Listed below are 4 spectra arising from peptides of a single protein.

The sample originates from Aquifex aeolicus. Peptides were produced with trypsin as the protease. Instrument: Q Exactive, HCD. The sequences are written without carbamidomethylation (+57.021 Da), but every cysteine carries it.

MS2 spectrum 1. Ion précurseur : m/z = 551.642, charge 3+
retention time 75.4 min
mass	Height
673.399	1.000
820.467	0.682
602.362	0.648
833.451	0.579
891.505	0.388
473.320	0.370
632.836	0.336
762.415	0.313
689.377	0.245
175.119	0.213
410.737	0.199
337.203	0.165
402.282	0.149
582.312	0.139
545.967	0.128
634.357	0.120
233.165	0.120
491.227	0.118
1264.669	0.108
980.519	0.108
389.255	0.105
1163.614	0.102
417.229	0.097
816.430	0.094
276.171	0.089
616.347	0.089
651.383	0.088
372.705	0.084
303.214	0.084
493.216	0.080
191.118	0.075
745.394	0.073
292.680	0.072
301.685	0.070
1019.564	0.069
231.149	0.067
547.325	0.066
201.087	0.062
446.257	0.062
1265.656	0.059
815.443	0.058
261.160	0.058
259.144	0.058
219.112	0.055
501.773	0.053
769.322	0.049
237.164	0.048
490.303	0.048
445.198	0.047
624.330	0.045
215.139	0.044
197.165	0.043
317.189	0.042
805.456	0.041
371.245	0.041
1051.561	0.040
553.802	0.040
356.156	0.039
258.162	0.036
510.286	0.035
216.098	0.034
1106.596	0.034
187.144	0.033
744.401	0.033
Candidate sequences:
1) KFITGSQAFAEAVKR [99%]
Labelled peaks: 673.399: y6, 820.467: y7, 602.362: y5, 833.451: b8, 891.505: y8, 473.320: y4, 632.836: y12^2+, 762.415: b7, 689.377: y13^2+, 175.119: y1, 410.737: y7^2+, 337.203: y6^2+, 402.282: y3, 582.312: y11^2+, 545.967: precursor-17^3+, 634.357: b6, 233.165: FI-28 internal, 1264.669: y12, 980.519: b9, 389.255: b3, 1163.614: y11, 417.229: b8^2+, 816.430: b8-17, 276.171: b2, 616.347: b6-18, 372.705: b7-18^2+, 303.214: y2, 191.118: AF-28 internal, 745.394: b7-17, 292.680: y5-18^2+, 301.685: y5^2+, 1019.564: y9, 547.325: b5, 201.087: AE internal, 446.257: y8^2+, 815.443: b8-18, 261.160: FI internal, 259.144: b2-17, 219.112: AF internal, 501.773: y9-17^2+, 237.164: y4^2+, 490.303: b4, 215.139: IT internal, 805.456: a8, 371.245: b3-18, 1051.561: b10, 553.802: y10^2+, 258.162: b2-18, 510.286: y9^2+, 216.098: SQ internal, 1106.596: y10, 187.144: IT-28 internal, 744.401: b7-18

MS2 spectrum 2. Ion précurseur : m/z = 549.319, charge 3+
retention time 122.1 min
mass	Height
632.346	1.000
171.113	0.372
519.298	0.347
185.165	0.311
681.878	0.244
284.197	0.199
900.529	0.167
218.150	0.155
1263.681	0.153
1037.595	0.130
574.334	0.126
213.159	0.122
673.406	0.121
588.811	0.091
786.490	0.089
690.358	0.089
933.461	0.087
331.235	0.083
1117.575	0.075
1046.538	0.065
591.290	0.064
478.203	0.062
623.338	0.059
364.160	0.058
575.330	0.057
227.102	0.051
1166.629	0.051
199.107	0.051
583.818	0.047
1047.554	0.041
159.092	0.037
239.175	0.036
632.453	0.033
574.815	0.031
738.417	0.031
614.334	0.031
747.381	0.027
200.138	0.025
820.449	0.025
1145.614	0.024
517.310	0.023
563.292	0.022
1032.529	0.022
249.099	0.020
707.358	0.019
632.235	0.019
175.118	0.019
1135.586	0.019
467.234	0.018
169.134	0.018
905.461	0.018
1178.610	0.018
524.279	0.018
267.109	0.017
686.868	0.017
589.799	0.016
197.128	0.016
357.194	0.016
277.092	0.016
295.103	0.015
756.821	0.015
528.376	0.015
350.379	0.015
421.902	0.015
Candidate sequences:
1) AVIVPEHNIVGWLAK [99%]
Labelled peaks: 632.346: y11^2+, 171.113: b2, 519.298: y9^2+, 185.165: VI-28 internal, 681.878: y12^2+, 284.197: b3, 900.529: y8, 218.150: y2, 1263.681: y11, 1037.595: y9, 574.334: y5, 213.159: VI internal, 673.406: y6, 786.490: y7, 690.358: PEHNIV internal, 331.235: y3, 591.290: PEHNI internal, 478.203: PEHN internal, 623.338: y11-18^2+, 364.160: PEH internal, 227.102: PE internal, 1166.629: y10, 199.107: PE-28 internal, 583.818: y10^2+, 159.092: immonium W, 574.815: y10-18^2+, 738.417: y13^2+, 200.138: y2-18, 517.310: y4, 249.099: EH-18 internal, 169.134: VP-28 internal, 267.109: EH internal, 197.128: VP internal, 357.194: GWL internal

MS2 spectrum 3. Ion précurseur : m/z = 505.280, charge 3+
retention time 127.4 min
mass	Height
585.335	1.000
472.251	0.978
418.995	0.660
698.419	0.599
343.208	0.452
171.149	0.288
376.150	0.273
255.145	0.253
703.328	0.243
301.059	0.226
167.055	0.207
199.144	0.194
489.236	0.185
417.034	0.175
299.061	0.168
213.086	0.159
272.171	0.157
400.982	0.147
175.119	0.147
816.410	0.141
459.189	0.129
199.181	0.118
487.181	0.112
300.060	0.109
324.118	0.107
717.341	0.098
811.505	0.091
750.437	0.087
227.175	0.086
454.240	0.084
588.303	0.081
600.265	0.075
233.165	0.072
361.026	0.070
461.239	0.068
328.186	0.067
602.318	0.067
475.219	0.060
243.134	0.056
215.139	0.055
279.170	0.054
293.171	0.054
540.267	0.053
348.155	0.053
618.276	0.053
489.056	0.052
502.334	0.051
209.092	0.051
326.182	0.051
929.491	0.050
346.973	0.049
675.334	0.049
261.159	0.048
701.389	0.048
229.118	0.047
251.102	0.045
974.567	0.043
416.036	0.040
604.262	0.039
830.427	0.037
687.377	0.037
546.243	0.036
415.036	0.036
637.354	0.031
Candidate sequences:
1) VVEPDYLLLEAPR [99%]
Labelled peaks: 585.335: y5, 472.251: y4, 698.419: y6, 343.208: y3, 171.149: a2, 376.150: PDY internal, 255.145: y2-17, 703.328: b6, 199.144: b2, 489.236: PDYL internal, 213.086: PD internal, 272.171: y2, 175.119: y1, 816.410: b7, 199.181: LL-28 internal, 811.505: y7, 227.175: LL internal, 454.240: y4-18, 328.186: b3, 602.318: PDYLL internal, 243.134: LE internal, 215.139: LE-28 internal, 293.171: y5^2+, 540.267: b5, 326.182: y3-17, 929.491: b8, 675.334: a6, 229.118: VE internal, 974.567: y8

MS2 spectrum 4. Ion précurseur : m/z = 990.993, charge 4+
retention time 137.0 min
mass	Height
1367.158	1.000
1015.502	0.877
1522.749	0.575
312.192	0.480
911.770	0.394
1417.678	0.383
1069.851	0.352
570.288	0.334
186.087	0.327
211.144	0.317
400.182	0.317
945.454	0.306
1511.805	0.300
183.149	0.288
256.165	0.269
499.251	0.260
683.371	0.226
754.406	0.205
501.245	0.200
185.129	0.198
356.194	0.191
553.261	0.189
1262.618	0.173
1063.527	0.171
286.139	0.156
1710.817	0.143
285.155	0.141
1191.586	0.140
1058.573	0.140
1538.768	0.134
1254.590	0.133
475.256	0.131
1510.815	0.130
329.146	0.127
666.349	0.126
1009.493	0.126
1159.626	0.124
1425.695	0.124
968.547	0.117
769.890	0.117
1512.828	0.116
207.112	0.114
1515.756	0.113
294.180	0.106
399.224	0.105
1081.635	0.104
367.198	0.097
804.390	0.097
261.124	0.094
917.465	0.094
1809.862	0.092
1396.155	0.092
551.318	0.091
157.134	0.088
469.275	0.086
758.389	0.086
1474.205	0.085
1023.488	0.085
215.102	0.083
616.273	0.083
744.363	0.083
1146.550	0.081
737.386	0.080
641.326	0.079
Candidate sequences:
1) ANVDVAIAYPITPQSETMHLVGDLYAQGYVKDYYR [99%]
Labelled peaks: 1367.158: y23^2+, 1015.502: y26^3+, 1522.749: y26^2+, 312.192: PIT internal, 911.770: y23^3+, 1417.678: y24^2+, 1069.851: y27^3+, 570.288: b6, 186.087: b2, 211.144: PI internal, 400.182: b4, 945.454: y24^3+, 183.149: PI-28 internal, 256.165: AIA internal, 499.251: b5, 683.371: b7, 754.406: b8, 501.245: y3, 185.129: AI internal, 553.261: b6-17, 1262.618: y10, 1063.527: y8, 286.139: DVA internal, 1710.817: y14, 285.155: b3, 1191.586: y9, 1538.768: y12, 1254.590: y21^2+, 475.256: YPIT internal, 329.146: NVD internal, 666.349: b7-17, 1425.695: y11, 769.890: y12^2+, 294.180: PIT-18 internal, 399.224: DVAI internal, 261.124: YP internal, 917.465: b9, 1809.862: y15, 157.134: AI-28 internal, 1474.205: y25^2+, 215.102: VD internal, 616.273: y4, 744.363: y5, 1146.550: y19^2+, 737.386: b8-17

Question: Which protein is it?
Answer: Ferredoxin oxidoreductase alpha subunit (forA2, O67229).

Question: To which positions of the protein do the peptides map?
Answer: VVEPDYLLLEAPR (6-18), KFITGSQAFAEAVKR (21-35), ANVDVAIAYPITPQSETMHLVGDLYAQGYVKDYYR (36-70), AVIVPEHNIVGWLAK (328-342).

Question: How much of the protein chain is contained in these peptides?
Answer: Coverage by residue: 78 of 389 (20%).